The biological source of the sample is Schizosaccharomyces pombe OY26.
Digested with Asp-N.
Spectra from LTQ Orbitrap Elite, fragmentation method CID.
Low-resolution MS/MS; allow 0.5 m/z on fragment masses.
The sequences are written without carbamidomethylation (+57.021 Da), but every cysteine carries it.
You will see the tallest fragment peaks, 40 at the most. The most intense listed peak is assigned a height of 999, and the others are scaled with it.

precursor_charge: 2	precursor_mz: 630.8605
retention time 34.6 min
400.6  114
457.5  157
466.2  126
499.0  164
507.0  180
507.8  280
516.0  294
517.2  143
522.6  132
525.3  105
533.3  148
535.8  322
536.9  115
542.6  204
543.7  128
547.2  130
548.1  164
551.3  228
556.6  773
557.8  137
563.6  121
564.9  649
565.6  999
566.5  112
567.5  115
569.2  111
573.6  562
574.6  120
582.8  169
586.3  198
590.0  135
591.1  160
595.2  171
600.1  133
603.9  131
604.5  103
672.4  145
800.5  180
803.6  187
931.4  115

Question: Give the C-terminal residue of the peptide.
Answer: Leucine or isoleucine, i.e. L/I.

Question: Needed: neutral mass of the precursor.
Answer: Mass (neutral) 1259.706 Da, computed as (m/z − 1.00728) × 2.

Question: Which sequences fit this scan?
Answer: DTIKKKNSDVL - 0.99

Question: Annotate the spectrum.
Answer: 466.2 -> y8^2; 547.2 -> y5; 565.6 -> b10^2; 573.6 -> y10^2; 586.3 -> b5; 803.6 -> y7; 931.4 -> y8

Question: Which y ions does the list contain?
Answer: y5, y7, y8 and y10.